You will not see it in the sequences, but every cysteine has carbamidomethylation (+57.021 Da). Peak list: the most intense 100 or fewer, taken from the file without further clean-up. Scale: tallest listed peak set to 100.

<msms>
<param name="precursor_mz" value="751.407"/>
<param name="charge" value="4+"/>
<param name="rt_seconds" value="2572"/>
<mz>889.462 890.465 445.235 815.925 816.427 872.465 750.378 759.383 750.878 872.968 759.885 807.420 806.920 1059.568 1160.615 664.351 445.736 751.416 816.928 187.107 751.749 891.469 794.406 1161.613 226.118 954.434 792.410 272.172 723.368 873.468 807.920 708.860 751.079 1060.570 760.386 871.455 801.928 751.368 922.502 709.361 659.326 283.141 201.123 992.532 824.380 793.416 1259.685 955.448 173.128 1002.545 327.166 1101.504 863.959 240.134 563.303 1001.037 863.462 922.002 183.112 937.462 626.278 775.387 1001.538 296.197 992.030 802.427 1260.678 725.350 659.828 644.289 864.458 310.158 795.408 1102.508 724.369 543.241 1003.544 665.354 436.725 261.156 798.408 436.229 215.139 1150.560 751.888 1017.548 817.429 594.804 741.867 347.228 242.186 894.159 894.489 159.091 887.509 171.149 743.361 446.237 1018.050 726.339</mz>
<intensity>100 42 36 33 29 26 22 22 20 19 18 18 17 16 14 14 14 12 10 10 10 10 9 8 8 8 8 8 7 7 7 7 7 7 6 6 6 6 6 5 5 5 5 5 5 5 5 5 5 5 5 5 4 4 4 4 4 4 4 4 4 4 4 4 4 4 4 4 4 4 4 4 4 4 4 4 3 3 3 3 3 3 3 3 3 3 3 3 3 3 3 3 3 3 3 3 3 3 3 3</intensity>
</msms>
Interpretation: LKQKQNFGEDEVTIIVTGLPQTSETVK - confident, 99%
Mods: none | Explained intensity: 75% | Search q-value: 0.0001 | Protein: Vitellogenin-1 (Yp1, P02843) | Residues: 115-141 | Species: Drosophila melanogaster | Residues whose order the peaks leave open: L1-K2, Q3-F7, G8-D10, S23-E24, T25-K27
Labelled peaks: y(3) 347.23; y(5) 563.30; y(6) 664.35; y(7) 792.41; y(8) 889.46; y(8)++ 445.24; y(9) 1002.55; y(10) 1059.57; y(11) 1160.62; y(12) 1259.69; b(2) 242.19; b(7) 887.51; b(10)++ 594.80; b(11)++ 659.33; b(12)++ 708.86; b(13)++ 759.38; b(14)++ 815.93; b(15)++ 872.47; b(16)++ 922.00; b(18)++ 1001.04; y(7)-NH3 775.39; y(8)-H2O 871.46; y(8)-H2O++ 436.23; y(8)-NH3++ 436.73; b(14)-H2O++ 806.92; b(15)-H2O++ 863.46; b(18)-H2O++ 992.03; precursor+++ 1001.54; int(VT-CO) 173.13; int(VT-H2O) 183.11; int(VT) 201.12; int(TI) 215.14; int(PQ) 226.12; int(PQT) 327.17; int(PQTSE) 543.24; int(PQTSET) 644.29; y(8)++ iso1 445.74; y(8)++ iso2 446.24; b(11)++ iso1 659.83; y(6) iso1 665.35; b(12)++ iso1 709.36; b(13)++ iso1 759.89; b(13)++ iso2 760.39; y(7) iso1 793.42; b(14)-H2O++ iso1 807.42; b(14)-H2O++ iso2 807.92; b(14)++ iso1 816.43; b(14)++ iso2 816.93; b(14)++ iso3 817.43; b(15)-H2O++ iso1 863.96; b(15)-H2O++ iso2 864.46; b(15)++ iso1 872.97; b(15)++ iso2 873.47; y(8) iso1 890.47; y(8) iso2 891.47; b(16)++ iso1 922.50; b(18)-H2O++ iso1 992.53; y(9) iso1 1003.54; y(10) iso1 1060.57; y(11) iso1 1161.61; y(12) iso1 1260.68

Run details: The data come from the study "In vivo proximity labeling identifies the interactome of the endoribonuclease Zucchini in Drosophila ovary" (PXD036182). The sample is from Drosophila melanogaster. Conditions of this sample: material: ovary; genotype: transgenic Zucchini-TurboID; treatment: bait: Zucchini-TurboID; extract: streptavidin-enriched biotinylated peptides. The proteins underwent trypsin digestion. Spectra from Orbitrap Eclipse, fragmentation method HCD.